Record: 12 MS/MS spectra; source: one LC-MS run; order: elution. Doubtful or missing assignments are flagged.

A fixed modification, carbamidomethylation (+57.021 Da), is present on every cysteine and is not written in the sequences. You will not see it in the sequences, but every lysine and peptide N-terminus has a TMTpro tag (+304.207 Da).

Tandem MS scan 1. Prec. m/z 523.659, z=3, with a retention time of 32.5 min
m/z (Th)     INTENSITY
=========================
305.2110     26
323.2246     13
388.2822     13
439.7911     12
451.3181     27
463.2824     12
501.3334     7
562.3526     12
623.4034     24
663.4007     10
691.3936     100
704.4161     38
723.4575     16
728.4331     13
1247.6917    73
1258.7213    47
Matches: {"GTVEVRTAK": "90%"}
Annotation: 451.3181 = y1, 623.4034 = y3, 439.7911 = y5(2+), 463.2824 = b2, 562.3526 = b3, 691.3936 = b4, 663.4007 = a4

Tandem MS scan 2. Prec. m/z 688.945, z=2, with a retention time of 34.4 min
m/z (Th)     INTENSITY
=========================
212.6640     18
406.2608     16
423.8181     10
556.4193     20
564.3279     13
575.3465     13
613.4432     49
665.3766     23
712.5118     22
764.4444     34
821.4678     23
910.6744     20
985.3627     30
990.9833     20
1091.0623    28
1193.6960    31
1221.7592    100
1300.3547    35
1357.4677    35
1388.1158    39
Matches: none found

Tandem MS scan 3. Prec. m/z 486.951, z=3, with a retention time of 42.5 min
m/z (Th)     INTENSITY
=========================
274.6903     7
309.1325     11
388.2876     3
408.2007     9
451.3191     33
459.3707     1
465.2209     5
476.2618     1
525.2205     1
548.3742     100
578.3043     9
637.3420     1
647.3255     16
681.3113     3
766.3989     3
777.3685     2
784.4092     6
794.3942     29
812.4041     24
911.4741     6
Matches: none found

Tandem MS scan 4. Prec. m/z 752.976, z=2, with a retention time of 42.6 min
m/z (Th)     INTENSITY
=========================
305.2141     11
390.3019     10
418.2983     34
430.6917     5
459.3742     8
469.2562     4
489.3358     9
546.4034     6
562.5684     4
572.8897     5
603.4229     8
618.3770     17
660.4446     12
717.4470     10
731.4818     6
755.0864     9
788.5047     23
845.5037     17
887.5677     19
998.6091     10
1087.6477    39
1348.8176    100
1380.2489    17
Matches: unidentified

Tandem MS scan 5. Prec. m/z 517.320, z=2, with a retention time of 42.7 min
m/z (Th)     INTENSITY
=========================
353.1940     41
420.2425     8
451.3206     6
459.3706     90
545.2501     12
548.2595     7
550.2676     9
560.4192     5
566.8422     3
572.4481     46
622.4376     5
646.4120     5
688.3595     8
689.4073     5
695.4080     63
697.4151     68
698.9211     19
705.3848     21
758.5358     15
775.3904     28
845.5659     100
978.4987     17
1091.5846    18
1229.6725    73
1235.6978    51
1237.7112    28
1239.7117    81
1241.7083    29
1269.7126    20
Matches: no peptide assigned

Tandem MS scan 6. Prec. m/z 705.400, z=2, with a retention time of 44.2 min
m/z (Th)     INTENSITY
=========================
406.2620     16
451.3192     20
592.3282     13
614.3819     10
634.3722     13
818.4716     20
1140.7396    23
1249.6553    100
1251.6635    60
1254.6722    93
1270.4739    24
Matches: {"TGEGFYK": "85%"}
Annotation: 451.3192 = y1, 614.3819 = y2, 818.4716 = y4, 406.2620 = b1, 592.3282 = b3

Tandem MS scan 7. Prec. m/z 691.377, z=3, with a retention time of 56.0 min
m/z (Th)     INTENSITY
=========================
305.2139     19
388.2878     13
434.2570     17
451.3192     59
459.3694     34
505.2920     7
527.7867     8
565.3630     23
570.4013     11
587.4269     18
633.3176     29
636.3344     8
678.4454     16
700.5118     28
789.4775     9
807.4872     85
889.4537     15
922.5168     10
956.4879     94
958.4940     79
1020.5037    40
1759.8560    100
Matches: {"EAMNRMIDELNK": "99%"}
Annotation: 451.3192 = y1, 565.3630 = y2, 678.4454 = y3, 807.4872 = y4, 922.5168 = y5, 434.2570 = b1, 505.2920 = b2, 636.3344 = b3, 633.3176 = b8(2+), 789.4775 = y4-H2O, 889.4537 = b5-NH3, 305.2139 = tag ion

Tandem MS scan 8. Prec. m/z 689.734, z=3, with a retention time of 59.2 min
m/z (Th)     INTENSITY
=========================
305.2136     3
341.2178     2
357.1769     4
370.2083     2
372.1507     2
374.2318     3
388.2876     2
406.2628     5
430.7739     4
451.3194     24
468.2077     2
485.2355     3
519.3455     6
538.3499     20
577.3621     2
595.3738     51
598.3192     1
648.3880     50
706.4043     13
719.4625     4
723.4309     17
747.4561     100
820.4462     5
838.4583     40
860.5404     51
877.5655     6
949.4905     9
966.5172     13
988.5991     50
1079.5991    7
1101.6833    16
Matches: {"TIEVLQLQDQGSK": "99%"}
Annotation: 451.3194 = y1, 538.3499 = y2, 595.3738 = y3, 723.4309 = y4, 838.4583 = y5, 966.5172 = y6, 1079.5991 = y7, 406.2628 = b1, 519.3455 = b2, 648.3880 = b3, 747.4561 = b4, 860.5404 = b5, 988.5991 = b6, 1101.6833 = b7, 577.3621 = y3-H2O, 706.4043 = y4-NH3, 820.4462 = y5-H2O, 949.4905 = y6-NH3, 719.4625 = a4, 341.2178 = int. VLQ, 357.1769 = int. LQD, 370.2083 = int. QLQ, 372.1507 = int. QDQ, 485.2355 = int. QLQD, 305.2136 = tag ion

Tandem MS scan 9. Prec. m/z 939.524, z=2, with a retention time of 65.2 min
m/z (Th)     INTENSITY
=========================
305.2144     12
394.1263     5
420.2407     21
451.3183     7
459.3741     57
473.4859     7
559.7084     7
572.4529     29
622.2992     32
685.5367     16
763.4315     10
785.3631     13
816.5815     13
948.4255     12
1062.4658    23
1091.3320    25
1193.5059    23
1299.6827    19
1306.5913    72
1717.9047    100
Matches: none found

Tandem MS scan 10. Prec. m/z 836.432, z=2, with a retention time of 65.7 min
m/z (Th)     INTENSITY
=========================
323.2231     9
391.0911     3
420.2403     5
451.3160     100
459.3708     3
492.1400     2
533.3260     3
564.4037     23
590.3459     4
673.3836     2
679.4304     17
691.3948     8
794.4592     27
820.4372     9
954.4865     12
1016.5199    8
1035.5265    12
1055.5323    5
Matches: {"AEEEDDDIK": "35%", "AEEEDDDLK": "35%"}
I/L variants: identical fragment masses.
Annotation (best match): 451.3160 = y1, 564.4037 = y2, 679.4304 = y3, 794.4592 = y4

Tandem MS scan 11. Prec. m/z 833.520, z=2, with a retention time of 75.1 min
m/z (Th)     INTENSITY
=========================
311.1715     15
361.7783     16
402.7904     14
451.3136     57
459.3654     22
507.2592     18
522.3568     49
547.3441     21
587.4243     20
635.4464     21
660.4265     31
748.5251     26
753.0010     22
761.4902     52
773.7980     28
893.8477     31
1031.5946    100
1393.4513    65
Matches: {"ELIEELIAK": "90%"}
Annotation: 451.3136 = y1, 522.3568 = y2, 635.4464 = y3, 748.5251 = y4, 547.3441 = b2, 660.4265 = b3, 1031.5946 = b6

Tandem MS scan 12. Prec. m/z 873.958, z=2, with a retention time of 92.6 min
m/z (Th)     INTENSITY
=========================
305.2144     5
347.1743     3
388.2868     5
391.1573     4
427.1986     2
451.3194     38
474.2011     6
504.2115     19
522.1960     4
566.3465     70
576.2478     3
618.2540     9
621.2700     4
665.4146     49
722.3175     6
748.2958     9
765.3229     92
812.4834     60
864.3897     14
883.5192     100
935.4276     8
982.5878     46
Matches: no confident match

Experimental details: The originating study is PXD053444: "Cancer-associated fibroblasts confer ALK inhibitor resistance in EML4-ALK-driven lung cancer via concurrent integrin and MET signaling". Organism(s): Homo sapiens. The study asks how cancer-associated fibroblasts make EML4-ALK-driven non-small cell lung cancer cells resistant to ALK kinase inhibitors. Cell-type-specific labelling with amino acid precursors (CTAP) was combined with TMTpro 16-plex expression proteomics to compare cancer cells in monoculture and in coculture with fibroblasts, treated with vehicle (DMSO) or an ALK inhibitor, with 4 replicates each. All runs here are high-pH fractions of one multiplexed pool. Protease used: trypsin. The peptides were measured on Q Exactive.